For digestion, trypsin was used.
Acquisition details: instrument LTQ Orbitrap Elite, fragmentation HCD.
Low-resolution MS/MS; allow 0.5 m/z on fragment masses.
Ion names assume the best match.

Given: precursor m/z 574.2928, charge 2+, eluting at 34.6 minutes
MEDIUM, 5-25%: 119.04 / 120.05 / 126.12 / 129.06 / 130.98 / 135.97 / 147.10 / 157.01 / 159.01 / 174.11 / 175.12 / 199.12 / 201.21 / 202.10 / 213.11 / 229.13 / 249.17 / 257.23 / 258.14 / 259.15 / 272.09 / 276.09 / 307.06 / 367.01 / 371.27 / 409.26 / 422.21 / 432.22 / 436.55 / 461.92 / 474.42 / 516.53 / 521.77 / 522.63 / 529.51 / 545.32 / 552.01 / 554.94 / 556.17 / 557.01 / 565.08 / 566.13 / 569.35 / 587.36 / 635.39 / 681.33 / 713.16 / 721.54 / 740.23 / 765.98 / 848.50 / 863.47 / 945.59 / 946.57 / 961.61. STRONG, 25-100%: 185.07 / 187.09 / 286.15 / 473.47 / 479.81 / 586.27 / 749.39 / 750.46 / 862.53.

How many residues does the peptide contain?
Residue count: 9.

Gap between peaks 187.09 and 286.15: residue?
The gap is 99.06, which matches valine (V), residue mass 99.07.

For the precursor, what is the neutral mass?
Computed: 1146.571 Da. Method: (m/z − 1.00728) × 2.

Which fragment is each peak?
175.12: y(1); 276.09: y(2); 586.27: y(4); 749.39: y(5); 862.53: y(6); 961.61: y(7); 187.09: b(2); 286.15: b(3); 422.21: y(3)-NH3; 159.01: a(2); 371.27: a(4); 258.14: a(3) or y(2)-H2O; 120.05: imm. F; 135.97: imm. Y; 587.36: y(4) isotope; 750.46: y(5) isotope; 863.47: y(6) isotope

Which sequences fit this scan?
GEVIYFYTR (almost certain)

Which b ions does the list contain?
b2 and b3.